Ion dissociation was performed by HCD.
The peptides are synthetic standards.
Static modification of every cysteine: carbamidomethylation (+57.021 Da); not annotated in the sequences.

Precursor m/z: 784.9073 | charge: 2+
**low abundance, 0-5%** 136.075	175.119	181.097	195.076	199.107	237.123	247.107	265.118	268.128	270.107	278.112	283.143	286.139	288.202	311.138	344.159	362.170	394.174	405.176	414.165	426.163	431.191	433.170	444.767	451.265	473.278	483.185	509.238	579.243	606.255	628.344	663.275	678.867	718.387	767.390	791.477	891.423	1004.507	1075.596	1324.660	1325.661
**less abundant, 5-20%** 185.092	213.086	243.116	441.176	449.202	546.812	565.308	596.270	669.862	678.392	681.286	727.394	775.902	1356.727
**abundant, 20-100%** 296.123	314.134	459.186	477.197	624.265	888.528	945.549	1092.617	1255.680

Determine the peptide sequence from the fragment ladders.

The precursor appears at m/z 784.9073 with charge 2+; its neutral mass is 1567.800 Da.

y series read C-terminus first; origin at water plus a proton (19.018):
y1 175.119: +156.101 = R
y2 288.202: +113.083 = L/I
y3 451.265: +163.063 = Y
y4 565.308: +114.043 = N
y5 678.392: +113.084 = L/I
y6 791.477: +113.085 = L/I
y7 888.528: +97.051 = P
y8 945.549: +57.021 = G
y9 1092.617: +147.068 = F
y10 1255.680: +163.063 = Y
y11 1356.727: +101.047 = T
Mass difference, last y ion to MH+: 212.08 = a gap (could be D + P, in either order)

The b ions, taken from the N-terminus, build up from a proton (1.007):
b2 213.086: +212.079 = a gap (could be D + P, in either order)
b3 314.134: +101.048 = T
b4 477.197: +163.063 = Y
b5 624.265: +147.068 = F
b6 681.286: +57.021 = G
b8 891.423: +210.137 = a gap (could be L/I + P, in either order)
b9 1004.507: +113.084 = L/I

So far the sequence reads <gap 212.079>TYFGPLLNYLR, with masses in place of the unread parts. L is written for L/I.

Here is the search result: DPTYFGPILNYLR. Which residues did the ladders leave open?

- DP: calculated 212.080, observed 212.079
Calculated mass 1567.803 Da; observed 1567.800 Da.

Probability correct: 0.99
What each peak is:
| m/z | ion |
|---|---|
| 136.075 | immonium Y |
| 175.119 | y1 |
| 181.097 | int. PT-H2O |
| 185.092 | a2 |
| 195.076 | b2-H2O |
| 199.107 | int. PT |
| 213.086 | b2 |
| 237.123 | int. TY-CO |
| 247.107 | int. TY-H2O |
| 265.118 | int. TY |
| 278.112 | int. NY |
| 283.143 | int. YF-CO |
| 286.139 | a3 |
| 288.202 | y2 |
| 296.123 | b3-H2O |
| 311.138 | int. YF |
| 314.134 | b3 |
| 344.159 | int. PTY-H2O |
| 362.170 | int. PTY |
| 444.767 | y7++ |
| 449.202 | a4 |
| 451.265 | y3 |
| 459.186 | b4-H2O |
| 473.278 | y8++ |
| 477.197 | b4 |
| 509.238 | int. PTYF |
| 546.812 | y9++ |
| 565.308 | y4 |
| 596.270 | a5 |
| 606.255 | b5-H2O |
| 624.265 | b5 |
| 628.344 | y10++ |
| 663.275 | b6-H2O |
| 669.862 | y11-H2O++ |
| 678.392 | y5 |
| 678.867 | y11++ |
| 681.286 | b6 |
| 718.387 | y12-H2O++ |
| 727.394 | y12++ |
| 775.902 | precursor-H2O++ |
| 791.477 | y6 |
| 888.528 | y7 |
| 891.423 | b8 |
| 945.549 | y8 |
| 1004.507 | b9 |
| 1075.596 | y9-NH3 |
| 1092.617 | y9 |
| 1255.680 | y10 |
| 1356.727 | y11 |